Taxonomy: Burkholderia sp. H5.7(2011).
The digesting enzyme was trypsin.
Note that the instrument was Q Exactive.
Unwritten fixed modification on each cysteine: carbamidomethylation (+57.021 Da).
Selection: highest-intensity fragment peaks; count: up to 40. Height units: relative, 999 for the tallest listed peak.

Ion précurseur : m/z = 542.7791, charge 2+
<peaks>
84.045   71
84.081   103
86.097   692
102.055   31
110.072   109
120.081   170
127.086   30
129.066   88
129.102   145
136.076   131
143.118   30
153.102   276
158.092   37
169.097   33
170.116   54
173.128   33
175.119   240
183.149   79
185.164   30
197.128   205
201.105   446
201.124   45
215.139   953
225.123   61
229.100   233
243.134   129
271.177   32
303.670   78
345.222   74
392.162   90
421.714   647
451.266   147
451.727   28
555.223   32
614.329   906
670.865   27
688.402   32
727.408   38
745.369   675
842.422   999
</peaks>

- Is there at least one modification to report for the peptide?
  No modification to report.

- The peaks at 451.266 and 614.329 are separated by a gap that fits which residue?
  The step is 163.063; tyrosine (Y) has residue mass 163.063 and matches it.

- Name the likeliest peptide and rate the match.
  EIPMYYLR
Assignment confidence: very high, 99%

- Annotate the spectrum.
  84.045 imm E-H2O | 86.097 imm L/I | 102.055 a1 | 136.076 imm Y | 158.092 y1-NH3 | 175.119 y1 | 201.105 int(PM-CO) | 215.139 a2 | 225.123 b2-H2O | 229.100 int(PM) | 243.134 b2 | 271.177 y2-NH3 | 392.162 int(PMY) | 421.714 y6^2+ | 451.266 y3 | 555.223 int(PMYY) | 614.329 y4 | 745.369 y5 | 842.422 y6

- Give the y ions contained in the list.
  y1, y3, y4, y5 and y6.

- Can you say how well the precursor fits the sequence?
  Calculated m/z: 542.7784; error: +1.2 ppm.

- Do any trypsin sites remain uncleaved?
  It has none.